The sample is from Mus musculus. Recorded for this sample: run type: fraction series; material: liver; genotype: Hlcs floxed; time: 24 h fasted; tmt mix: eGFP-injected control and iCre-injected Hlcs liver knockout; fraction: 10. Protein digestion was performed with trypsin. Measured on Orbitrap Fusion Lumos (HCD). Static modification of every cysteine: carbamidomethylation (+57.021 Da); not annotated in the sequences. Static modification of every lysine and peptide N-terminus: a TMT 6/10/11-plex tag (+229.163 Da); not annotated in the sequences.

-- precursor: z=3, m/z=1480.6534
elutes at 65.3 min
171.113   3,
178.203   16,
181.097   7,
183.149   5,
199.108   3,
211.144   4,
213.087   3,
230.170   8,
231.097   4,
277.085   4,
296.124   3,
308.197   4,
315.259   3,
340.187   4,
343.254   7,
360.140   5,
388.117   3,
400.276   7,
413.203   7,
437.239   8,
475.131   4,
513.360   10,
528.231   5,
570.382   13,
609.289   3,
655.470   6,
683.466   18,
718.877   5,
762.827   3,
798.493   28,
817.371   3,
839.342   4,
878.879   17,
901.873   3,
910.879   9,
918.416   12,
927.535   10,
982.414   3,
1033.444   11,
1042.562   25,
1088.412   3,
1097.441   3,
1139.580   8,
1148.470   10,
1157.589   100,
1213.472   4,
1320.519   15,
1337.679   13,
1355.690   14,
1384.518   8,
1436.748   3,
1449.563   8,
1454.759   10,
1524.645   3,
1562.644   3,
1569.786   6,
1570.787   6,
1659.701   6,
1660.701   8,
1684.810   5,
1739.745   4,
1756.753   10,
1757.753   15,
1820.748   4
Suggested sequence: LGLGIDEDDPTVDDTSAAVTEEM[Oxidation]PPLEGDDDTSRM[Oxidation]EEVD, probability 90%
Molecular formula: C178[13C]4H288N43[15N]O80S2
Calculated monoisotopic mass: 4438.9366 Da
Precursor error: +0.4 ppm
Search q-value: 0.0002
From protein: Heat shock protein HSP 90-alpha (Hsp90aa1, P07901)
Stretches of unproven order: P10-T11, T15-M23, P24-E27, G28-D30, T32-D39
Ion assignments:
ion	m/z
internal-GL	171.113
internal-PT-H2O	181.097
internal-PL-CO	183.149
internal-PT	199.108
internal-PL	211.144
internal-DP	213.087
intact tag	230.170
internal-TE	231.097
internal-EM[Oxidation]	277.085
internal-PPL	308.197
a1+	315.259
internal-PLE	340.187
b1+	343.254
internal-TEE	360.140
b2+	400.276
internal-DPTV	413.203
internal-PPLE	437.239
internal-DEDD	475.131
b3+	513.360
internal-PTVDD	528.231
b4+	570.382
internal-PPLEGD	609.289
a5+	655.470
b5+	683.466
b6+	798.493
y7-CH4SO+	817.371
y16-CH4SO++	878.879
y16-H2O++	901.873
y16++	910.879
y8-CH4SO+	918.416
b7+	927.535
y8+	982.414
y9-CH4SO+	1033.444
b8+	1042.562
y9+	1097.441
b9-H2O+	1139.580
y10-CH4SO+	1148.470
b9+	1157.589
y12-CH4SO+	1320.519
b11-H2O+	1337.679
b11+	1355.690
y12+	1384.518
b12-H2O+	1436.748
y13-CH4SO+	1449.563
b12+	1454.759
y14-CH4SO+	1562.644
b13+	1569.786
b13+ 13C	1570.787
y15-CH4SO+	1659.701
y15-CH4SO+ 13C	1660.701
b14+	1684.810
y16-CH4SO+	1756.753
y16-CH4SO+ 13C	1757.753
y16+	1820.748